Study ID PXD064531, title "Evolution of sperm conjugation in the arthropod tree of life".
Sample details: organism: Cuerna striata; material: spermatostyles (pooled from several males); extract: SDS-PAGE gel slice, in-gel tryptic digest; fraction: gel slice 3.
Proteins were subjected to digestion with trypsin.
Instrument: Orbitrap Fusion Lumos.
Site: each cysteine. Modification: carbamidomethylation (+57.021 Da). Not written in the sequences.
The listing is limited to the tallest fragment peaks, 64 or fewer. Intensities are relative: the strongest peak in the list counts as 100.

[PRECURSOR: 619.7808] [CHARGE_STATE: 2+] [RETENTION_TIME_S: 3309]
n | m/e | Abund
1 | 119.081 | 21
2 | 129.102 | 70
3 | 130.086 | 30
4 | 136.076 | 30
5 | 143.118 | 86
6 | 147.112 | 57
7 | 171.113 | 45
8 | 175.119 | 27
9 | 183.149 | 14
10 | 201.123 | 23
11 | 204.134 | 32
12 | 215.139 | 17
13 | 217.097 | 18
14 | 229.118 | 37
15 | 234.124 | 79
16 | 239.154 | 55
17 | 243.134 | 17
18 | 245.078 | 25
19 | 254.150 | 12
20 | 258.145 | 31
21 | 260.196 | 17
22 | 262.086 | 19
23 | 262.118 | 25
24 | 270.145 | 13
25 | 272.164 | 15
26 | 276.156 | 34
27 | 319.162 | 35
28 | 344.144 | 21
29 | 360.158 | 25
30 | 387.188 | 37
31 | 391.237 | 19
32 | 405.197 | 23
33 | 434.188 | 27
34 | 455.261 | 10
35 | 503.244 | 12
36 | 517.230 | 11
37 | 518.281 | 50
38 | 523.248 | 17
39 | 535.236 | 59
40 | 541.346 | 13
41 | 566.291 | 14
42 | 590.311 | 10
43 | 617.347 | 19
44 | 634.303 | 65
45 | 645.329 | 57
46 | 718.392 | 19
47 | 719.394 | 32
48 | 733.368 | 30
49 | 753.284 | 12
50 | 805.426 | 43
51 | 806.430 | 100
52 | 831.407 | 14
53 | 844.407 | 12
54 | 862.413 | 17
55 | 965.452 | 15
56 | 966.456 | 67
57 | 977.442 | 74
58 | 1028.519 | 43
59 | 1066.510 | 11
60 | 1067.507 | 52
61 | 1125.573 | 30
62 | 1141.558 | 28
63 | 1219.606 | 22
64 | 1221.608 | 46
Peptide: NFDEVVTDN[Deamidated]GK, very high, 99%
Precursor mass error: +0.6 ppm
Neutral mass: 1237.547 Da
Peak annotations:
129.102: y1-18
130.086: y1-17
147.112: y1
204.134: y2
234.124: a2
262.118: b2
319.162: y3
344.144: int DEV
434.188: y4
517.230: y5-18
535.236: y5
634.303: y6
733.368: y7
844.407: y8-18
862.413: y8
977.442: y9